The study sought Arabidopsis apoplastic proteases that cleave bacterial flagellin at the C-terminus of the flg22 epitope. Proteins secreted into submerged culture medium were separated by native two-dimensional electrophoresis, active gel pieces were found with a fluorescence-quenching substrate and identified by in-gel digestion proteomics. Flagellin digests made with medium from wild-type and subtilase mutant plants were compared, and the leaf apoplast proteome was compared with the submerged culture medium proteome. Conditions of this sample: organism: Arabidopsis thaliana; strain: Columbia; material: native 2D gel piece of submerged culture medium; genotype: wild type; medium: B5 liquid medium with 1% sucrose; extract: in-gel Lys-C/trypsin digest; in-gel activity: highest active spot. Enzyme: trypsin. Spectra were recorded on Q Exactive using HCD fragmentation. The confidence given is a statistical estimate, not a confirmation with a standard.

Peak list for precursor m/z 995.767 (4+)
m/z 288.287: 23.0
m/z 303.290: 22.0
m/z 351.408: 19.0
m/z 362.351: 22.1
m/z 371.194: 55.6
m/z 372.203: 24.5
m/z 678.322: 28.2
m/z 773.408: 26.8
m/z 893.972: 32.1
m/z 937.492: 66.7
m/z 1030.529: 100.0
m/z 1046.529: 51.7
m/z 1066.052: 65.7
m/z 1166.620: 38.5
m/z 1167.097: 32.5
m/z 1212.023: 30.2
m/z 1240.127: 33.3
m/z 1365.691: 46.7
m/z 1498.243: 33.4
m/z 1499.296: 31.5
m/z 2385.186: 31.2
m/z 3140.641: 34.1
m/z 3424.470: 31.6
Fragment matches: 1046.53 [y9]; 893.97 [y15^2]; 937.49 [y16^2 +S]; 1030.53 [y17^2 +W]; 1066.05 [y18^2 +A]; 1498.24 [y26^2]; 371.19 [b4-18]
Sequences that fit: {"STTVPEIGSLPGIYSFSLAWSEIQTLRPAIENPYSR": 0.60, "other": 0.40}
Precursor neutral mass: 3979.039 Da